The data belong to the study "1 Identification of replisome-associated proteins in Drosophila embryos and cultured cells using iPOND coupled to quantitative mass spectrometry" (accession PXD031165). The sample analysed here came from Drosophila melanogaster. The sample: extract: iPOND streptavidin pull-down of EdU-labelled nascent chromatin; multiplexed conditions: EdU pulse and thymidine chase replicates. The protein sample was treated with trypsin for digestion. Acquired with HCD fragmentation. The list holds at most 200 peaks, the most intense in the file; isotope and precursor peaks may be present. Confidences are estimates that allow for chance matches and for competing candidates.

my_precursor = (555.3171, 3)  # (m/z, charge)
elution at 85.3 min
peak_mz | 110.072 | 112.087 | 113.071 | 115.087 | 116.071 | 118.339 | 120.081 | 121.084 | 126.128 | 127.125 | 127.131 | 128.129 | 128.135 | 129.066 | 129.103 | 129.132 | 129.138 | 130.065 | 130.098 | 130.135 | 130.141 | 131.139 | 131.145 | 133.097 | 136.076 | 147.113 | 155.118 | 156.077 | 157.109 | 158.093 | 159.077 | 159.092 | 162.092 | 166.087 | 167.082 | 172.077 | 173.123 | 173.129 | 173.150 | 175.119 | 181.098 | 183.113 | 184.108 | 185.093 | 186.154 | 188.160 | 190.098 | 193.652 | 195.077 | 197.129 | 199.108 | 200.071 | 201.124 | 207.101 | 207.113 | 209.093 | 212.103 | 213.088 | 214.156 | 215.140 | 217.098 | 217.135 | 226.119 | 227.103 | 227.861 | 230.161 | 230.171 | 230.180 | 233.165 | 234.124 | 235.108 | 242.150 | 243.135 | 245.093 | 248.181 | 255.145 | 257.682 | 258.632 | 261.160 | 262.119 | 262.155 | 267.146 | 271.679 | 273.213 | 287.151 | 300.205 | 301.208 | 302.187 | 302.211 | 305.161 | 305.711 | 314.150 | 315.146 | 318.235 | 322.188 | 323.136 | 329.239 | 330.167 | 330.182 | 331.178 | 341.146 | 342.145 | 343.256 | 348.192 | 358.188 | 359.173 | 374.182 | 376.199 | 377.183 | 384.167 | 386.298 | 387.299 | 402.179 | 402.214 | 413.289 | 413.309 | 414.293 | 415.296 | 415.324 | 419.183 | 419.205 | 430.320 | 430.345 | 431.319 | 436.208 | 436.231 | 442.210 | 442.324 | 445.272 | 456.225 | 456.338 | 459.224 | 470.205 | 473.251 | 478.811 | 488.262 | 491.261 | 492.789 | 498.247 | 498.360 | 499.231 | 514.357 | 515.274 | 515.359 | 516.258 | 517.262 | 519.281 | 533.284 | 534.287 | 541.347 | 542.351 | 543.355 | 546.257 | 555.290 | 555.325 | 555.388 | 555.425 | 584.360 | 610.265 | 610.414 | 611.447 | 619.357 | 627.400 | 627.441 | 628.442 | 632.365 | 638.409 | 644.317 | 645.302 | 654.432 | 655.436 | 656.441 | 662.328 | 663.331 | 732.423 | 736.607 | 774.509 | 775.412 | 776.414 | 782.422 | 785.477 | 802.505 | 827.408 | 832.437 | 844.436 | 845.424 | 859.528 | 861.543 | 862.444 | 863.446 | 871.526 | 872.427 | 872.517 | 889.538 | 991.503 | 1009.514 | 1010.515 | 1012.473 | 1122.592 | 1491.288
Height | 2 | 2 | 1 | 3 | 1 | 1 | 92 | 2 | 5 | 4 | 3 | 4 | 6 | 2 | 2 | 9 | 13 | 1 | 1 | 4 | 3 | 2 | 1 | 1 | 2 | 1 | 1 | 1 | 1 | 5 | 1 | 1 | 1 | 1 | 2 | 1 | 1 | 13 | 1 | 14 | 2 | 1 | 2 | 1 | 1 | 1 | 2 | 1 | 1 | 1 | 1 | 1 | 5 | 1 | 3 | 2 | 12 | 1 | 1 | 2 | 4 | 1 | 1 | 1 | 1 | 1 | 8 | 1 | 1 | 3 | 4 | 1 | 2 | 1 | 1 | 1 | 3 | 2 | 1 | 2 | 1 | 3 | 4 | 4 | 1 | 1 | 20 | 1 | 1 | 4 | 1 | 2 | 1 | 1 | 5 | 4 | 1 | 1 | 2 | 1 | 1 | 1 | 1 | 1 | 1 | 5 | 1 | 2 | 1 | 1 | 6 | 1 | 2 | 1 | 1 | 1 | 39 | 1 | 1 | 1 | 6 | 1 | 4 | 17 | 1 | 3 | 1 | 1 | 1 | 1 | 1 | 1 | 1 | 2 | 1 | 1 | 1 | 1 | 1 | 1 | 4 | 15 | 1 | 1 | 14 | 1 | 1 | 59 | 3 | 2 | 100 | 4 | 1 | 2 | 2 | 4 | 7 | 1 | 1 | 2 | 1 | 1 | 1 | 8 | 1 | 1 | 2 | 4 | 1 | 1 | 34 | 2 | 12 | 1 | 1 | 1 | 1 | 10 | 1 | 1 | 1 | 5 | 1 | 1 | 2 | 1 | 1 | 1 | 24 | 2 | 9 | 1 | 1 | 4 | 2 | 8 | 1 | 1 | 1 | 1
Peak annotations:
175.119	y1
322.188	y2
436.231	y3
533.284	y4
267.146	y4(2+)
662.328	y5
775.412	y6
862.444	y7
1009.514	y8
1122.592	y9
301.208	b1
414.293	b2
542.351	b3
655.436	b4
802.505	b5
889.538	b6
157.109	y1-H2O
158.093	y1-NH3
305.161	y2-NH3
419.205	y3-NH3
515.274	y4-H2O
516.258	y4-NH3
258.632	y4-NH3(2+)
644.317	y5-H2O
645.302	y5-NH3
844.436	y7-H2O
845.424	y7-NH3
991.503	y8-H2O
638.409	b4-NH3
785.477	b5-NH3
871.526	b6-H2O
872.517	b6-NH3
273.213	a1
386.298	a2
514.357	a3
627.441	a4
774.509	a5
861.543	a6
173.129	int. SL-CO
183.113	int. SL-H2O
184.108	int. PN-CO
199.108	int. EP-CO
201.124	int. SL
207.113	int. FS-CO
209.093	int. EP-H2O
212.103	int. PN
214.156	int. LQ-CO
215.140	int. LE-CO
217.098	int. FS-H2O
227.103	int. EP
233.165	int. IF-CO
234.124	int. NF-CO
235.108	int. FS
242.150	int. LQ
243.135	int. LE
261.160	int. IF
262.119	int. NF
323.136	int. EPN-H2O
330.167	int. SLE
330.182	int. IFS-H2O
341.146	int. EPN
348.192	int. IFS
359.173	int. PNF
112.087	immonium R-NH3
120.081	immonium F
230.171	intact tag
126.128	reporter ion
127.125	reporter ion
127.131	reporter ion
128.129	reporter ion
128.135	reporter ion
129.132	reporter ion
129.138	reporter ion
130.135	reporter ion
130.141	reporter ion
131.139	reporter ion
131.145	reporter ion
121.084	immonium F iso1
302.211	b1 iso1
387.299	a2 iso1
415.296	b2 iso1
515.359	a3 iso1
517.262	y4-NH3 iso1
534.287	y4 iso1
543.355	b3 iso1
628.442	a4 iso1
656.441	b4 iso1
663.331	y5 iso1
776.414	y6 iso1
863.446	y7 iso1
1010.515	y8 iso1
First choice: [+229.1629]-ALQIFSLEPNFR, firm, 99%
Modified residues: a TMT 6/10/11-plex tag on the N-terminus; Formula: C75[13C]4H123N18[15N]O20; Precursor mass error: -0.1 ppm; Intensity explained: 84%; Bond coverage: 11 of 11; Taxon: Drosophila melanogaster; Order not shown by the fragments: none